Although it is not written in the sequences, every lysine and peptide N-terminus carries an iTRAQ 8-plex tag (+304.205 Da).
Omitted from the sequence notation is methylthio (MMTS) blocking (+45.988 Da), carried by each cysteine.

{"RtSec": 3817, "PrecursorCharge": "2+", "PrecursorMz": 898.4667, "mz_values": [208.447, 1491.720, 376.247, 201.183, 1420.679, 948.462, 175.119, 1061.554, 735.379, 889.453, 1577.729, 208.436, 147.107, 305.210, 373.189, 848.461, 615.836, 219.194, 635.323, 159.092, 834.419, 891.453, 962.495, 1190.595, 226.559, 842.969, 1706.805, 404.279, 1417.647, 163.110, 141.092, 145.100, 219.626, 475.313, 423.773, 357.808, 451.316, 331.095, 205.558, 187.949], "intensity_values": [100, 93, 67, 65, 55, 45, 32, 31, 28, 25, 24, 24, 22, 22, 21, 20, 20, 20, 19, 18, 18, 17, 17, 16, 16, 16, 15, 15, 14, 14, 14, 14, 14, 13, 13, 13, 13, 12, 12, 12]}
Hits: {"ATEELGGPFASWAR": "99%"}
PTMs: only the fixed ones | Elemental formula: C74[13C]7H122N21[15N]O24 | Calculated mass: 1794.9208 Da | Matched intensity: 40% | Bonds covered: 7 of 13 | Measured neutral mass: 1794.919 Da
Fragment ions: y1 (175.119) | y7 (834.419) | y8 (891.453) | y9 (948.462) | y10 (1061.554) | y11 (1190.595) | y13 (1420.679) | b1 (376.247) | b4 (735.379) | b5 (848.461) | b7 (962.495) | prec-H2O++ (889.453) | immonium W (159.092) | cleaved tag (305.210)

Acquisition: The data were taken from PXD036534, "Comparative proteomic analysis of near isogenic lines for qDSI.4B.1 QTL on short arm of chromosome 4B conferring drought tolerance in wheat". The specimen is from Triticum aestivum. Recorded for this sample: strain: near-isogenic line pair qDSI.4B.1-8; material: flag leaf; time: 7 days after anthesis; fraction: 8. Proteolysis was carried out with trypsin. Acquisition instrument: Q Exactive HF.